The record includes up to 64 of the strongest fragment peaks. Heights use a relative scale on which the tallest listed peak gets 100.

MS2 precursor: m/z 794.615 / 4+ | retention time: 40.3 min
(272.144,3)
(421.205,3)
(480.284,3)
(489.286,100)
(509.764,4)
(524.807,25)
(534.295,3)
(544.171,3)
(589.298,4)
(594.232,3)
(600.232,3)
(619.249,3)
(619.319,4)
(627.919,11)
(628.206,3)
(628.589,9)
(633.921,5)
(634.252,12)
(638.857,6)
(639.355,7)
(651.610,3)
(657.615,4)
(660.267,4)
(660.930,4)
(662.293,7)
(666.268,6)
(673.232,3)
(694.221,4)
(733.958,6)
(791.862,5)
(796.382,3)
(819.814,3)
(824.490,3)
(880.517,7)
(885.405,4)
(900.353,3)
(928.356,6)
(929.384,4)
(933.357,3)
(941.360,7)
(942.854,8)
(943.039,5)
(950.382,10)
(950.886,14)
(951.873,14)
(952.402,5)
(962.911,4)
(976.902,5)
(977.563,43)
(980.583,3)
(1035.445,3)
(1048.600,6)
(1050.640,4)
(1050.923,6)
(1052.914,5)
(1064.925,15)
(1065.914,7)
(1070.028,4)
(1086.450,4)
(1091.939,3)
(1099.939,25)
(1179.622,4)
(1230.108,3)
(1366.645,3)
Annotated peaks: 880.517 y8; 977.563 y9; 489.286 y9++; 1048.600 y10; 524.807 y10++; 1179.622 y11; 638.857 y12++; 544.171 b4; 600.232 b14+++; 950.382 b15++; 633.921 b15+++; 666.268 b16+++; 1099.939 b18++; 480.284 y9-H2O++; 941.360 b15-H2O++; 421.205 int. GSYL; 639.355 y12++ isotope; 950.886 b15++ isotope
Ranking:
#1 MDC(+57.02)HEC(+57.02)PEGYRVTYTPMAPGSYLISIK: good, 90%
Mods: carbamidomethylation on C3 and carbamidomethylation on C6; Explained intensity: 55%; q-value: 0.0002; Observed mass: 3174.431 Da

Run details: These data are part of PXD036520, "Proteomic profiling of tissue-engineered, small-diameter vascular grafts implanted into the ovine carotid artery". organism=Ovis aries. The digestion used trypsin. The mass spectrometer was timsTOF Pro.